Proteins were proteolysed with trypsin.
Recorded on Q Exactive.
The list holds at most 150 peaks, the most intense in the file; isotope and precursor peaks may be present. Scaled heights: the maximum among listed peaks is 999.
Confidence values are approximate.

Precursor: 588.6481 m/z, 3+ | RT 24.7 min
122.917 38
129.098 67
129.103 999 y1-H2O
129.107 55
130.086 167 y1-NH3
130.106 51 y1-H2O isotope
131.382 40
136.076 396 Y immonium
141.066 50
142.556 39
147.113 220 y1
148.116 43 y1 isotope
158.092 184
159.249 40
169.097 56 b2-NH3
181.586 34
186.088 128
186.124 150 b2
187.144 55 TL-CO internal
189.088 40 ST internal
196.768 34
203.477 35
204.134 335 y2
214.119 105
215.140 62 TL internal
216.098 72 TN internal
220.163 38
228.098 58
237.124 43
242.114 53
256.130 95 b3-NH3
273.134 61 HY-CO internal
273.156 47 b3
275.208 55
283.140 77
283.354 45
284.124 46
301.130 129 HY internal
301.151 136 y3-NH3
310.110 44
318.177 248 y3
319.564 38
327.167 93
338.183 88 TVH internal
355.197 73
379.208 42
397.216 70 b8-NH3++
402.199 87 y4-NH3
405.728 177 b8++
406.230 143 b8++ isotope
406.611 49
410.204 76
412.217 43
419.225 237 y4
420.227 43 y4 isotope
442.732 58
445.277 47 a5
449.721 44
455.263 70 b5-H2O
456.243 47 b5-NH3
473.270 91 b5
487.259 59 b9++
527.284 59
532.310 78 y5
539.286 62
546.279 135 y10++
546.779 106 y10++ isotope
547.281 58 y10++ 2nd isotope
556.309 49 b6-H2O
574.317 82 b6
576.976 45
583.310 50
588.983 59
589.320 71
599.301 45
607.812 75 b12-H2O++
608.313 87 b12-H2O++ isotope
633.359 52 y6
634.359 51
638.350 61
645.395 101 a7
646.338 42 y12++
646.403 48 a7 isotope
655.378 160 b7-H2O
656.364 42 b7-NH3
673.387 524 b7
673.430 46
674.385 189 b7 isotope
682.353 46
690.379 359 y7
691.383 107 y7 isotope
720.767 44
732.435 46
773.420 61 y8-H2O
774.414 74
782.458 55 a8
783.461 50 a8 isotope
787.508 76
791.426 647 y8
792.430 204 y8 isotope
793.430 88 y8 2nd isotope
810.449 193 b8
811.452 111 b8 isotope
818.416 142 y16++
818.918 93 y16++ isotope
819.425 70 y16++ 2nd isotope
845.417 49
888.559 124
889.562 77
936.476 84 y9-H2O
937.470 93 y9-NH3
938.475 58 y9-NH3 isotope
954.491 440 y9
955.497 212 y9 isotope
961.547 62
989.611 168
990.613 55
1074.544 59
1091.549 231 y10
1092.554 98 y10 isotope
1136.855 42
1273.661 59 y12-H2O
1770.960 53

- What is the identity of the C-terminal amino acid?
  Lysine (K).

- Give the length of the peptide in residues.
  Peptide length = 17 residues.

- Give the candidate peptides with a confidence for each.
  KGSTVTVHYTGTLTNGK
Certainty: confident

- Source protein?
  peptidylprolyl isomerase (LOC127365409, A0A8P4G2E0), residues 19 to 35.

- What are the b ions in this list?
  b2, b3, b5, b6, b7, b8 and b9.